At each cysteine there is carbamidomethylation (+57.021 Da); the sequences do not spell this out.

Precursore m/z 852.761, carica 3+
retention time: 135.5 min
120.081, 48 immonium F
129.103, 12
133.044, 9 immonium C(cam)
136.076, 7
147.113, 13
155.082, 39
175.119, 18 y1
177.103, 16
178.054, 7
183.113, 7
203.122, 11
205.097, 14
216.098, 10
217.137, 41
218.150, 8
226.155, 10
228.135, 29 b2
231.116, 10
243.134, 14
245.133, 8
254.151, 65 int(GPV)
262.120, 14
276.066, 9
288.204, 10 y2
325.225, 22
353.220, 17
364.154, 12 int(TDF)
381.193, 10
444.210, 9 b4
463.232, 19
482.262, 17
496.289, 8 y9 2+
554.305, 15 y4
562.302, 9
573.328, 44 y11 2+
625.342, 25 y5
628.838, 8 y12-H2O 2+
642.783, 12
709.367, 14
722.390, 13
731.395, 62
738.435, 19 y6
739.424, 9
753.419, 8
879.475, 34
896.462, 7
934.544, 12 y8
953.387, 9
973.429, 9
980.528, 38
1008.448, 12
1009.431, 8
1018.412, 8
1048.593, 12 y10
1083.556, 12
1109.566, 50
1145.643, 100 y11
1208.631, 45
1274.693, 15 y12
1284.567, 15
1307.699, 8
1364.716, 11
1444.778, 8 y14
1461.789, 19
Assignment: LNTDFVCDFGLEPGGPVLAHEIR, 90%
PTMs: only the fixed ones; Intensity explained: 39%; Bond coverage: 13 of 22; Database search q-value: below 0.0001; Protein match: Methanethiol oxidase (DPMN_140321, A0A9D4GA85); Neutral mass: 2555.261 Da
Looks chimeric with: MIPGVVETGLFVNMAK (2+), giving 147.113 is y1, 218.150 is y2, 245.133 is b2, 463.232 is y4, 562.302 is y5, 879.475 is y8, 980.528 is y9, 1109.566 is y10, 1208.631 is y11, 1307.699 is y12, 1461.789 is y14

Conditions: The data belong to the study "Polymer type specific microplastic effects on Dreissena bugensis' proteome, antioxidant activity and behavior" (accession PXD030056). The sample comes from Dreissena rostriformis bugensis. The sample: material: digestive gland. The digestion used trypsin. Spectrometer: Q Exactive HF-X.